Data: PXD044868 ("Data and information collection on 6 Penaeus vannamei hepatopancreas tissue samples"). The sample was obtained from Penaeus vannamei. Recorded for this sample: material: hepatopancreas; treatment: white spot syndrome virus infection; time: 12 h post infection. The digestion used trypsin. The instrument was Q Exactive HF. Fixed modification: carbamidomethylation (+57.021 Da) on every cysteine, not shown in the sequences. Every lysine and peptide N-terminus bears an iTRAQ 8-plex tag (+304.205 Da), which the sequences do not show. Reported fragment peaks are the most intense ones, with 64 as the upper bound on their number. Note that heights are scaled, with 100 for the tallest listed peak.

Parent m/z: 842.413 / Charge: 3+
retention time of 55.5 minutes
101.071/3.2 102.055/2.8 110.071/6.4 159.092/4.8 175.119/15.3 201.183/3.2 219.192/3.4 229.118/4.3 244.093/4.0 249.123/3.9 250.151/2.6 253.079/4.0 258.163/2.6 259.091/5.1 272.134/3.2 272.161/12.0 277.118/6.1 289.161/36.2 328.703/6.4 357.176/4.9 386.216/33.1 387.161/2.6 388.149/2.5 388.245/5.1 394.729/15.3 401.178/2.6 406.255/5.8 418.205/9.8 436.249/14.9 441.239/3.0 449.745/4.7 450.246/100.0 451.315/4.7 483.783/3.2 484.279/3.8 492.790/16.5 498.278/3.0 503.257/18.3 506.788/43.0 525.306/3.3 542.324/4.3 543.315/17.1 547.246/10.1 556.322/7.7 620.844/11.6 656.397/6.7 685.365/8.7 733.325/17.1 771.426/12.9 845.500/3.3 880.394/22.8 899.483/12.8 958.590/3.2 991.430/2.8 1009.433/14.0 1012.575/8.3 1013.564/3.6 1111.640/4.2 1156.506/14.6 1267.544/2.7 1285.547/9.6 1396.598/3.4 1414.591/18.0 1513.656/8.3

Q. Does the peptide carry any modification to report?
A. The answer is no.

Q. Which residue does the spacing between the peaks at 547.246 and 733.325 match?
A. The separation is 186.079, consistent with tryptophan (W) at residue mass 186.079.

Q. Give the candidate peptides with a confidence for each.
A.
1) THIDQLVEEFEFWENER	0.98

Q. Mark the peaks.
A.
ion	m/z
immonium Q	101.071
immonium E	102.055
immonium H	110.071
immonium W	159.092
y(1)	175.119
int ID	229.118
int DQ	244.093
int EF-CO	249.123
int EE	259.091
b(2)(2+)	272.161
int EF	277.118
b(3)(2+)	328.703
int IDQ	357.176
b(4)(2+)	386.216
y(3)-NH3	401.178
b(1)	406.255
y(3)	418.205
b(5)-H2O(2+)	441.239
b(5)(2+)	450.246
b(6)-NH3(2+)	498.278
b(6)(2+)	506.788
b(2)-H2O	525.306
b(2)	543.315
y(4)	547.246
b(7)(2+)	556.322
b(8)(2+)	620.844
b(3)	656.397
b(9)(2+)	685.365
y(5)	733.325
b(4)	771.426
y(6)	880.394
b(5)	899.483
y(7)-H2O	991.430
y(7)	1009.433
b(6)	1012.575
b(7)	1111.640
y(8)	1156.506
y(9)-H2O	1267.544
y(9)	1285.547
y(10)-H2O	1396.598
y(10)	1414.591
y(11)	1513.656

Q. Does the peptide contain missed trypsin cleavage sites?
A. None were missed.